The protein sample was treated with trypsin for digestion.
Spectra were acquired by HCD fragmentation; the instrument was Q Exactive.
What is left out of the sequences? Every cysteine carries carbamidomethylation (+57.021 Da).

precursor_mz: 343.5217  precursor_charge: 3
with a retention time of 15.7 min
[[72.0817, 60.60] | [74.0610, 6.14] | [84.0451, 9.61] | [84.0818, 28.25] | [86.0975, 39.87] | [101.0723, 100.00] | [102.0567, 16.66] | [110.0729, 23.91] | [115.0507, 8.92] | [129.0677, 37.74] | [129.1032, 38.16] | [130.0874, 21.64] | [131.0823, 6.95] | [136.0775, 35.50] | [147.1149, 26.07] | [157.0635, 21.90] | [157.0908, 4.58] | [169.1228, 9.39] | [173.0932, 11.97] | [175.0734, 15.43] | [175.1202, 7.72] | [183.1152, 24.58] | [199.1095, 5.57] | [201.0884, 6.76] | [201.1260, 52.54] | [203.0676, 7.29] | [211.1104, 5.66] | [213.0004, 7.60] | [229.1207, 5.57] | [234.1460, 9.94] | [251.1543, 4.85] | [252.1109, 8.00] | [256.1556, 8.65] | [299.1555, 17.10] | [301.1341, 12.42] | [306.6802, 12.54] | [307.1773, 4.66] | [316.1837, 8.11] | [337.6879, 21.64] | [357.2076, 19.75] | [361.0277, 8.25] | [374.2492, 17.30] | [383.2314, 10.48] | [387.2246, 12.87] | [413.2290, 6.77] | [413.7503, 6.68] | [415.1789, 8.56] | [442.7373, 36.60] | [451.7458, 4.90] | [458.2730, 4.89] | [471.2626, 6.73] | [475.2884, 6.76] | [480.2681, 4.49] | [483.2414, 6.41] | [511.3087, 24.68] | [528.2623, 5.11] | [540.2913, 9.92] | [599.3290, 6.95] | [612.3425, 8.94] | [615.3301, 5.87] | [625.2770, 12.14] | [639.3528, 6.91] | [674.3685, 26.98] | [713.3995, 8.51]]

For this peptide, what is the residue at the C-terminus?
Lysine, symbol K.

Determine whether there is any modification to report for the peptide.
None.

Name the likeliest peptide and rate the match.
SDLTHQISK
Reliability: near certain
Other candidates: none

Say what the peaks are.
74.0610  y1 2+
84.0451  immonium Q-NH3
84.0818  immonium K-NH3
86.0975  immonium L/I
101.0723  immonium Q
110.0729  immonium H
129.1032  y1-H2O
130.0874  y1-NH3
147.1149  y1
175.0734  a2
203.0676  b2
234.1460  y2
306.6802  y5 2+
357.2076  y6 2+
413.7503  y7 2+
458.2730  y4-NH3
471.2626  y8 2+
475.2884  y4
612.3425  y5
713.3995  y6